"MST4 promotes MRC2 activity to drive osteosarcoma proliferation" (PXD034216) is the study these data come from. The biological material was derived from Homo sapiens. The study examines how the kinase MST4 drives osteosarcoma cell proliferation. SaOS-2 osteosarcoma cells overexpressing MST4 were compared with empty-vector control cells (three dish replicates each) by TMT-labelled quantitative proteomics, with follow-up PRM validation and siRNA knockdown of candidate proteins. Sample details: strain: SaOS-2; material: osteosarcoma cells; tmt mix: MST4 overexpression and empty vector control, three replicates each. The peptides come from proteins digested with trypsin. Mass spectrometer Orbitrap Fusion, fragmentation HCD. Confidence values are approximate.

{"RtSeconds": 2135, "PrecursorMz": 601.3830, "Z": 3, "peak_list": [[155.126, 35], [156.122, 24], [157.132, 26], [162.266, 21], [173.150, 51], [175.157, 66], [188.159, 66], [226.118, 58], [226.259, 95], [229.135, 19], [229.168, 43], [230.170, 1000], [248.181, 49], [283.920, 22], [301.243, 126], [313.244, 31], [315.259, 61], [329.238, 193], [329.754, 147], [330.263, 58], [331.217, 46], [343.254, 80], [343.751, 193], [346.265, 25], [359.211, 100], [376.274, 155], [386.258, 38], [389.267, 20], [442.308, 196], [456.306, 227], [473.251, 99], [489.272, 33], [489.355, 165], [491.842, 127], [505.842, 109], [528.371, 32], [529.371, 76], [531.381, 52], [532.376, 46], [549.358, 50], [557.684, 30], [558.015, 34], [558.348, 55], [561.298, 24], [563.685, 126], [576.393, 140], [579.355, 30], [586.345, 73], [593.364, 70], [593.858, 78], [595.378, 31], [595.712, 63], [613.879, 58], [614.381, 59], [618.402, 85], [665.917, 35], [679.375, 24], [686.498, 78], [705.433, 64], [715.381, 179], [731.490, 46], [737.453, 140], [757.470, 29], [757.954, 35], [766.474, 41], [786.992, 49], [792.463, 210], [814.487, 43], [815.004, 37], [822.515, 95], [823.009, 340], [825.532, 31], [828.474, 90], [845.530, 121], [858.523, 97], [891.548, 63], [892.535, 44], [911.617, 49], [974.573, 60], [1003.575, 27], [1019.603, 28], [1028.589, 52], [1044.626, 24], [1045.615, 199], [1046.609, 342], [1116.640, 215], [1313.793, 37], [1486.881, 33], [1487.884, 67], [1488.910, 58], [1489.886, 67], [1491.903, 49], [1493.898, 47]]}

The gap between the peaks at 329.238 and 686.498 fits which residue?
gap=357.260; residue=lysine (K) with a TMT 6/10/11-plex tag; residue mass=357.258

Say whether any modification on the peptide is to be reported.
Yes, the peptide has a TMT 6/10/11-plex tag on the N-terminus, a TMT 6/10/11-plex tag on K2 and a TMT 6/10/11-plex tag on K9.

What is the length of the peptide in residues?
Its length is 10 residues.

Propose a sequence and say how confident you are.
(+229.16)-VK(+229.16)PQVSESK(+229.16)L (prob. 99%)

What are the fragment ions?
y2	489.355
y3	576.393
y4	705.433
y5	792.463
y6	891.548
y7	1019.603
y8	1116.640
y9^2+	737.453
b1	329.238
b2	686.498
b2^2+	343.751
b4	911.617
b4^2+	456.306
b5^2+	505.842
b6^2+	549.358
b7^2+	613.879
b8	1313.793
a1	301.243
prec-H2O^3+	595.378
prec-NH3^3+	595.712
whole tag	230.170
b7^2+ iso1	614.381

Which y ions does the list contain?
y2, y3, y4, y5, y6, y7, y8 and y9.

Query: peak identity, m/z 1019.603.
m/z 1019.603 = y7; the last 7 residues (QVSESKL), charge 1+.

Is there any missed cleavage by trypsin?
missed=1; after K9.

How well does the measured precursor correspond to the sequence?
The calculated m/z equals 601.3833; accordingly, the error equals -0.6 ppm.